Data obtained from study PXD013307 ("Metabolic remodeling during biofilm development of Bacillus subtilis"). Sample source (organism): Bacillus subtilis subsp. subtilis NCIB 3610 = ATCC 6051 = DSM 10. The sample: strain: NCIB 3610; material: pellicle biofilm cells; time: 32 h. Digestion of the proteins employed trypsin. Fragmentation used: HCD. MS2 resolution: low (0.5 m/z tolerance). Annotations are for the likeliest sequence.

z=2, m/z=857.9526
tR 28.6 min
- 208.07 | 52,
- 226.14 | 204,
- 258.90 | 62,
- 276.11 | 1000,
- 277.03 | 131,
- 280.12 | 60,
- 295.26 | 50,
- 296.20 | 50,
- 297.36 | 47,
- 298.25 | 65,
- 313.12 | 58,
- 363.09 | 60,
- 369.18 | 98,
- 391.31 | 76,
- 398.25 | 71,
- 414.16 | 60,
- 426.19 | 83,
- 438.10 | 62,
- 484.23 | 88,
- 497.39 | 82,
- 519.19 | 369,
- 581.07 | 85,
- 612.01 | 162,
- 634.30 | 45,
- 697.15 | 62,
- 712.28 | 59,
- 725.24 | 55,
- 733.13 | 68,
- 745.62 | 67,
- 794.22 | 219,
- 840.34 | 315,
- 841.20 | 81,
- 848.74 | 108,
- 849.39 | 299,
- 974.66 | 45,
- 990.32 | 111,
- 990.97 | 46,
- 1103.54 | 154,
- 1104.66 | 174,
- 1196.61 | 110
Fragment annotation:
mz,ion
276.11,y2
391.31,y3
519.19,y4
634.30,y5
733.13,y6
990.32,y8
1103.54,y9
745.62,y13^2
794.22,y14^2
226.14,b2
313.12,b3
426.19,b4
497.39,b5
612.01,b6
725.24,b7
1196.61,b11
208.07,b2-18
295.26,b3-18
398.25,a4
848.74,p-18^2
Best match: KPSLADIQEVDKDTR
Match confidence: 0.99
Competing matches: n/a
Mods: none
Formula: C72H123N21O27
Theoretical neutral mass: 1713.8897 Da
Matched intensity: 62%
Backbone bonds with an ion: 12 of 14
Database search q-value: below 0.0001
Measured neutral mass: 1713.891 Da
Stretches of unproven order: Q8-E9, T14-R15